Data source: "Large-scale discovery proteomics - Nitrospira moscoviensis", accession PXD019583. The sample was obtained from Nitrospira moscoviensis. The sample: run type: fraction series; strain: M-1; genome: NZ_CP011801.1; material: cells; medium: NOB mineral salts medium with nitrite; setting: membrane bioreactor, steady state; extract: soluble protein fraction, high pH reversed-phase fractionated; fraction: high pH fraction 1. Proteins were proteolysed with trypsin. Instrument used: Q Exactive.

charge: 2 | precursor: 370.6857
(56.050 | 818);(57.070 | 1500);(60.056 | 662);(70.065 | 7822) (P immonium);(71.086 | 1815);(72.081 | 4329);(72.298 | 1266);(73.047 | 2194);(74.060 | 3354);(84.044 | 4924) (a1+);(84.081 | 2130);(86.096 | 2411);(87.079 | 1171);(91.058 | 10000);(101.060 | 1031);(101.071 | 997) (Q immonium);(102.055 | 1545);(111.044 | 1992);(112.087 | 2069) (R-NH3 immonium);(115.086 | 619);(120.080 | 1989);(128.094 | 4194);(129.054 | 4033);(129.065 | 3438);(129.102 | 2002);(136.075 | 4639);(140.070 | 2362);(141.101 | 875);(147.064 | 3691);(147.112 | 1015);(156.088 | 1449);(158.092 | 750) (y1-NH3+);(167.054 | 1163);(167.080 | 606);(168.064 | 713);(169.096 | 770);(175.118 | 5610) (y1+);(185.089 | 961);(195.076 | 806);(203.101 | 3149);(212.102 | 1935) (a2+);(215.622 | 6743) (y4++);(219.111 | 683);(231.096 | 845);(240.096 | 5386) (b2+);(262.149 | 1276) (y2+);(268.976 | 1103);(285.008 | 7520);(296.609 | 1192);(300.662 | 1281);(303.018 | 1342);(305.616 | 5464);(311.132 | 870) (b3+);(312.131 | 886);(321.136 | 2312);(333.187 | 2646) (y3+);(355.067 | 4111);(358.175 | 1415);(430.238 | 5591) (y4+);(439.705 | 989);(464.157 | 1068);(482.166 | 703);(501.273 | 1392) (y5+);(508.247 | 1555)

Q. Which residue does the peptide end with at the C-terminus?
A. Arginine (R).

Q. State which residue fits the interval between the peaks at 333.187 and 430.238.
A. The spacing of 97.051 matches proline (P), whose residue mass is 97.053.

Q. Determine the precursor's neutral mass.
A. That works out to 739.357 Da: (m/z − 1.00728) × 2.

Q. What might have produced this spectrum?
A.
1) (pyro)-QQAPASR (near certain)

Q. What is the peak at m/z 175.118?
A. m/z 175.118 is y1+: the last residue (R), charge 1+.

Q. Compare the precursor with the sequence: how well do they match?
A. Error in ppm: -6.0 (calculated m/z 370.6879).

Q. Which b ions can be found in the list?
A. b2 and b3.